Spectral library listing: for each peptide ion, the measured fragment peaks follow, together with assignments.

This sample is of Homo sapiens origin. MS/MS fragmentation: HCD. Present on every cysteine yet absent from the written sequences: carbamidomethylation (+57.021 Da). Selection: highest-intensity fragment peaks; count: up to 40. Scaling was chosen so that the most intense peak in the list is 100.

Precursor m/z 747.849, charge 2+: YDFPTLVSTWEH
110.072(20.9)(imm. H) 120.081(100.0)(imm. F) 129.102(12.4) 136.076(50.1)(imm. Y) 156.077(44.2)(y1)
159.092(11.8)(imm. W) 171.113(11.1)(int PT-CO) 175.119(17.1) 181.097(10.6)(int PT-H2O) 185.128(10.3)
199.108(15.7)(int PT) 201.124(14.2) 233.093(16.8) 251.103(31.2)(a2) 267.108(12.8)(y2-H2O)
279.098(78.6)(b2) 285.120(12.5)(y2) 294.181(11.7)(int PTL-H2O) 312.192(10.5)(int PTL) 320.124(11.3)
411.262(10.5)(int PTLV) 471.201(19.3)(y3) 496.261(10.2) 535.268(28.3)(y9^2) 572.246(18.4)(y4)
608.804(20.8)(y10^2) 651.323(23.2) 659.278(53.3)(y5) 738.345(11.8) 758.346(40.1)(y6)
764.402(25.9) 867.384(10.7) 871.436(27.7)(y7) 872.455(11.3) 879.433(32.1)
972.476(24.7)(y8) 980.462(11.2) 992.518(28.9) 1063.560(24.9) 1069.529(49.6)(y9)
Estimated probability: 0.99